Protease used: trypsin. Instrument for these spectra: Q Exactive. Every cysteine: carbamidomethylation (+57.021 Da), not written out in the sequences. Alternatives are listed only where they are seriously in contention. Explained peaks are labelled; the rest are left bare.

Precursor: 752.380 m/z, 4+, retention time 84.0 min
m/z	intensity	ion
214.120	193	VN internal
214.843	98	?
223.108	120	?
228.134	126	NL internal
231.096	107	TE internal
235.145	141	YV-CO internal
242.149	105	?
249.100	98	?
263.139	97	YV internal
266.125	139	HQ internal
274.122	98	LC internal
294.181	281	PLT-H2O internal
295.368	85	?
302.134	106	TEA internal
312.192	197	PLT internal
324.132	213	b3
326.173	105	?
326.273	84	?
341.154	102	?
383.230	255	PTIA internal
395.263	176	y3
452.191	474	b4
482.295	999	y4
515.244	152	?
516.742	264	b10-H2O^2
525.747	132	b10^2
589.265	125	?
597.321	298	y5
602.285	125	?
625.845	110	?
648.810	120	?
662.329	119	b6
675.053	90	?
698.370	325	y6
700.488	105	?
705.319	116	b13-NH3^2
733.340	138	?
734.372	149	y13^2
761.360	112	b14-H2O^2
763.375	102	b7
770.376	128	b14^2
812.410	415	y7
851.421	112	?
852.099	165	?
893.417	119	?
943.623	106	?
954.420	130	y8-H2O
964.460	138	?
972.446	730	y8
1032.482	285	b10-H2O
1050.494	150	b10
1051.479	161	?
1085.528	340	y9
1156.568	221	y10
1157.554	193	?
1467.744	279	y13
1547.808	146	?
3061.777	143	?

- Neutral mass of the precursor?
  3005.491 Da, i.e. (m/z − 1.00728) × 4.

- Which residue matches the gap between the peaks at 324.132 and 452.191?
  Spacing 128.059 -> glutamine (Q), residue mass 128.059.

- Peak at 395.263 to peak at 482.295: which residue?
  Gap 87.032: serine (S), residue mass 87.032.

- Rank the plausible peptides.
  ADHQPLTEASYVNLPTIALCNTDSPLR[Label:13C(6)15N(4)]
Confidence: 0.99